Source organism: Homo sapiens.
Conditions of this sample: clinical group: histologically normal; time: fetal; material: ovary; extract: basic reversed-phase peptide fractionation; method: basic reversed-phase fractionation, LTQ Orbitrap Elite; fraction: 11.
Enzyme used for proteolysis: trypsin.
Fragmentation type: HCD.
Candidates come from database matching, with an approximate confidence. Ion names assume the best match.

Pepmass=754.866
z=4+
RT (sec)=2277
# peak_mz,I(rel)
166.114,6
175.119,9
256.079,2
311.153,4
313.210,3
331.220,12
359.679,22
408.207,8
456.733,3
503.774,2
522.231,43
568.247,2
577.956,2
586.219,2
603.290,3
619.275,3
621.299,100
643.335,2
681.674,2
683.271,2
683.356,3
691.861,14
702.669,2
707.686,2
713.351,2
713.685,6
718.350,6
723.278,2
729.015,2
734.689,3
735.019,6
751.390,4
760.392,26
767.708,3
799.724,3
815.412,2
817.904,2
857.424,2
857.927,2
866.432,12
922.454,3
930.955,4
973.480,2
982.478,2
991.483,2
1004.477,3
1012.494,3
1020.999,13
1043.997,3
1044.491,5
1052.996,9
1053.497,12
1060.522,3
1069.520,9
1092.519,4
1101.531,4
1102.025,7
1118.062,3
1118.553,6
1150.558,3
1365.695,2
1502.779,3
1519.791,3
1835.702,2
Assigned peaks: 175.119: y1 | 331.220: y2 | 166.114: y2++ | 643.335: y10++ | 691.861: y11++ | 1519.791: y12 | 760.392: y12++ | 817.904: y13++ | 866.432: y14++ | 577.956: y14+++ | 930.955: y15++ | 1004.477: y16++ | 1052.996: y17++ | 1101.531: y18++ | 734.689: y18+++ | 522.231: b4 | 621.299: b5 | 311.153: b5++ | 718.350: b6 | 359.679: b6++ | 815.412: b7 | 408.207: b7++ | 456.733: b8++ | 313.210: y2-H2O | 1365.695: y11-NH3 | 683.356: y11-NH3++ | 751.390: y12-H2O++ | 857.424: y14-H2O++ | 857.927: y14-NH3++ | 1020.999: y17-CH4SO++ | 1043.997: y17-H2O++ | 1044.491: y17-NH3++ | 1069.520: y18-CH4SO++ | 1092.519: y18-H2O++ | 603.290: b5-H2O | 568.247: internal-PPPM[Oxidation]E | 586.219: internal-PM[Oxidation]EPD | 683.271: internal-PPM[Oxidation]EPD | 723.278: internal-PM[Oxidation]EPDH | 735.019: y18+++ M+1 | 1053.497: y17++ M+1 | 1102.025: y18++ M+1
Call: RSYDVPPPPM[Oxidation]EPDHPFYSNISKDRR (99%)
Modified residues: oxidation on M10; Elemental formula: C133H198N38O41S; Theoretical neutral mass: 3015.4297 Da; Matched intensity: 86%; Backbone bonds with an ion: 14 of 24; Measured neutral mass: 3015.435 Da; Residues the ladder does not order: R1-D4, F16-D23